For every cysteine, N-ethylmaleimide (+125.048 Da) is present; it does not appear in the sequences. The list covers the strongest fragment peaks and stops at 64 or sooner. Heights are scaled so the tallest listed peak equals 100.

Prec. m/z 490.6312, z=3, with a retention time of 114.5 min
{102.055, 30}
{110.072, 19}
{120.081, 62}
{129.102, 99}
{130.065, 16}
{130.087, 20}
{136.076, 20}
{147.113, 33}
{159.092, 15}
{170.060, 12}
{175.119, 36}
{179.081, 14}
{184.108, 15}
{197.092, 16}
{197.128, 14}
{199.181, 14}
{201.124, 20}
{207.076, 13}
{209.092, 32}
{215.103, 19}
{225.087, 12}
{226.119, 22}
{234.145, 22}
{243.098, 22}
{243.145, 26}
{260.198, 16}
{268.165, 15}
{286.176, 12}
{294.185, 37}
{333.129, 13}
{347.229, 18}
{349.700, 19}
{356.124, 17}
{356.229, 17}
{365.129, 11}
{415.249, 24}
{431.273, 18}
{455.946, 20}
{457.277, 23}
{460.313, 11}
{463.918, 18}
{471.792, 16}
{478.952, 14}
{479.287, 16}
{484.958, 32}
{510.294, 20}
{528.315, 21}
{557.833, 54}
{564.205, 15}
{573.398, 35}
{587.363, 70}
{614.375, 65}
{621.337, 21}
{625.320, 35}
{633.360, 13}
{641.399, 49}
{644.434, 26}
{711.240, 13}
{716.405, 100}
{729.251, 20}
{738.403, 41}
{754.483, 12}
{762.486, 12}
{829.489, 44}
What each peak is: {"y1 +R": 175.119, "y3 +QK": 431.273, "y5 +GV": 587.363, "y5++": 294.185, "y6 +E": 716.405, "y7 +I": 829.489, "y7++": 415.249, "y8++ +I": 471.792, "y10++ +TA": 557.833, "y11++ +L": 614.375, "b2 +NK": 243.145, "b3 +L": 356.229, "b4 +T": 457.277, "b5 +A": 528.315, "b6 +I": 641.399, "b7 +I": 754.483, "y6-H2O++": 349.700, "b2-NH3": 226.119, "precursor-NH3+++": 484.958, "LTA-H2O internal": 268.165, "LTA internal": 286.176, "imm. E": 102.055}
Candidates, best first:
#1 NKLTAIIEGVQKR: almost certain
Modified residues: none
Formula: C64H116N20O19
Share of listed intensity explained: 45%
Bonds covered: 9 of 12
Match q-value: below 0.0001
Protein match: Mitogen-activated protein kinase kinase kinase 4 (Mekk1, Q95YH7)
Position in protein: 971-983
Organism: Drosophila melanogaster
Order not shown by the fragments: N1-K2, G9-V10, Q11-K12
Further peaks fit a co-eluting peptide: EGHEEM[Oxidation]VALLLSK, 3+, precursor 491.25. Ions: y1 147.113, y2 234.145, y3 347.229, y4 460.313, y5 573.398, y6 644.434, b6 729.251

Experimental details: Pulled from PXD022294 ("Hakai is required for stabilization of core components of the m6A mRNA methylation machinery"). Material from Drosophila melanogaster was analysed. Conditions of this sample: strain: S2R+; material: cells; genotype: control knockdown (lacZ dsRNA). The sample was digested using trypsin. Measured on Q Exactive Plus (HCD).